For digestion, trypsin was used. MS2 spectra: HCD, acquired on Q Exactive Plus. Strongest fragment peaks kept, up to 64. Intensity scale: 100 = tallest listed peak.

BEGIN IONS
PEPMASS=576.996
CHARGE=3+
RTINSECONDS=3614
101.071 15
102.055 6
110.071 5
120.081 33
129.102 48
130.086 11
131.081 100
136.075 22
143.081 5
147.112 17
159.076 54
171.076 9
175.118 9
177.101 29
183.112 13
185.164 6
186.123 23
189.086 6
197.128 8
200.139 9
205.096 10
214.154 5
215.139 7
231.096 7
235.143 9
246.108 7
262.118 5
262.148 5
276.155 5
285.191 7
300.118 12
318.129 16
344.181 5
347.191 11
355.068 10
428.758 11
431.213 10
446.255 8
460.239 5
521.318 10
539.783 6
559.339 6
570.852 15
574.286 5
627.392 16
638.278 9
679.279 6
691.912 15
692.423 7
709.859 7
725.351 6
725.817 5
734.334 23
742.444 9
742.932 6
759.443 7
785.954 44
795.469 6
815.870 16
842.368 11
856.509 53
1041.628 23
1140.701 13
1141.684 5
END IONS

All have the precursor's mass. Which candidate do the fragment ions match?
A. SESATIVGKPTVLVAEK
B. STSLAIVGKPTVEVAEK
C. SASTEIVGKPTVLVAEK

Selected: C, SASTEIVGKPTVLVAEK.

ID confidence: near certain
Assignments: 131.08 (a2), 159.08 (b2), 856.51 (y8), 129.10 (y1-H2O), 785.95 (y15++), 186.12 (int GK), 1041.63 (y10), 147.11 (y1), 627.39 (y12++), 318.13 (int STE), 570.85 (y11++), 1140.70 (y11), 300.12 (int STE-H2O), 347.19 (y3), 428.76 (y8++), 130.09 (y1-NH3), 521.32 (y10++), 431.21 (int STEI), 171.08 (int ST-H2O), 742.44 (y14++), 446.26 (y4), 246.11 (b3), 231.10 (int TE), 285.19 (int VGK), 559.34 (y5), 189.09 (int ST), 102.06 (E immonium), 344.18 (int TEI), 276.16 (y2)